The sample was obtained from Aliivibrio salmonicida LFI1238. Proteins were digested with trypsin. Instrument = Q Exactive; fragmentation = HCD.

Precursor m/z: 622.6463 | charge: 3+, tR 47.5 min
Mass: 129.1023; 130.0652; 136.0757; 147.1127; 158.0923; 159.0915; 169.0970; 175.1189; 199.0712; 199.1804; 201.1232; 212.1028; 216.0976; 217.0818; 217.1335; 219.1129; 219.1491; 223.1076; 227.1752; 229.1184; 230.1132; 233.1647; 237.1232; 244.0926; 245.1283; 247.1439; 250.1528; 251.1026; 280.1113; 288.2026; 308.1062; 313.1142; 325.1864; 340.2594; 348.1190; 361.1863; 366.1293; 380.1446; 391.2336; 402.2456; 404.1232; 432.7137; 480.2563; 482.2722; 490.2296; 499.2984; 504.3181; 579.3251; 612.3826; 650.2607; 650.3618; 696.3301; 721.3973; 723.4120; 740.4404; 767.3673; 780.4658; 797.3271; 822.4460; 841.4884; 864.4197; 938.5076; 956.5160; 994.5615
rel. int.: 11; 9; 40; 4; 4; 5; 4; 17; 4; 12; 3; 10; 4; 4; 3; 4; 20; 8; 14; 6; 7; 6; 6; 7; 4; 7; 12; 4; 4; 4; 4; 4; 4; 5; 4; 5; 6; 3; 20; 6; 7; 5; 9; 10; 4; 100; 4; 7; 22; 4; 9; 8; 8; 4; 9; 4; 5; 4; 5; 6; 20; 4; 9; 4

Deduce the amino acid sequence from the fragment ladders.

Precursor record: m/z 622.6463 | charge 3+ | neutral mass 1864.917 Da.

From a start of water plus a proton (19.018), the y ions read from the C-terminal end:
y1 175.1189: +156.1011 = R
y2 288.2026: +113.0837 = L/I
y3 402.2456: +114.0430 = N
y4 499.2984: +97.0528 = P
y5 612.3826: +113.0842 = L/I
y6 740.4404: +128.0578 = Q
y7 841.4884: +101.0480 = T
y8 956.5160: +115.0276 = D
Taking the last y ion from MH+ leaves 909.41 = residues left unassigned

b ladder as read from the N-terminus, with a proton (1.007) as the base:
b2 247.1439: +246.1366 = possibly F + V (order not shown)
b3 361.1863: +114.0424 = N
b4 490.2296: +129.0433 = E
b5 650.2607: +160.0311 = C(+57.02)
b6 797.3271: +147.0664 = F

From b 797.3271, y 956.5160 and the neutral mass: 113.09 = L/I

These steps get as far as [gap 246.1366]NEC[+57.0215]FLDTQLPNLR, leaving the gaps open. Mass does not tell L from I, so L stands for either.

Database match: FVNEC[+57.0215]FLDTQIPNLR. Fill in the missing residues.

246.1366 = FV (calculated 246.137)
Calculated mass 1864.914 Da; observed 1864.917 Da.

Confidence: 0.99
Interpreted peaks:
- y1-NH3, 158.09
- y1, 175.12
- internal DT-H2O, 199.07
- internal LD-CO, 201.12
- internal PN, 212.10
- internal NE-CO, 216.10
- internal DT, 217.08
- a2, 219.15
- internal LD, 229.12
- internal TQ, 230.11
- internal NE, 244.09
- b2, 247.14
- y4(2+), 250.15
- internal C[+57.0215]F-CO, 280.11
- y2, 288.20
- internal C[+57.0215]F, 308.11
- internal IPN, 325.19
- b3, 361.19
- y3, 402.25
- internal NEC[+57.0215], 404.12
- y4-NH3, 482.27
- b4, 490.23
- y4, 499.30
- y5, 612.38
- b5, 650.26
- y6-NH3, 723.41
- y6, 740.44
- b6, 797.33
- y7, 841.49
- y8-H2O, 938.51
- y8, 956.52
Likely interfering peptide: LLILGSGPAGYTAAVYAAR (3+, m/z 622.02): b2 227.18, b3 340.26, y4 480.26, y5 579.33, y6 650.36, y7 721.40, y8 822.45